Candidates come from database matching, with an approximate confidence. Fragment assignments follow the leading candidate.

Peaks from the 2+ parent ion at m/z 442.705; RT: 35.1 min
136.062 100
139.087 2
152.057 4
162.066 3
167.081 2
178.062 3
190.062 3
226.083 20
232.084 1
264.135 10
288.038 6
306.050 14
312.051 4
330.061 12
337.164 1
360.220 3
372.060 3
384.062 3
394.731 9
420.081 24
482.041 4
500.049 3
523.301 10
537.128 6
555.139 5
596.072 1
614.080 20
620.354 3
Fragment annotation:
  264.135 b3-H3PO4
  523.301 y5
  620.354 y6
  167.081 b2-H3PO4
Shortlist: {"PS(+79.97)PPPPGR": "medium"}
Precursor neutral mass: 883.395 Da

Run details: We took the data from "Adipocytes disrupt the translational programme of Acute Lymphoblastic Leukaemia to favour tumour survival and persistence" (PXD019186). Sample: Homo sapiens. Sample details: strain: Nalm-6; material: leukaemia cells isolated from co-culture; health: acute lymphoblastic leukaemia; medium: RPMI 1640 with 10% FBS; extract: phosphopeptides (TiO2 enrichment). The protease used was trypsin. These spectra were measured on Q Exactive.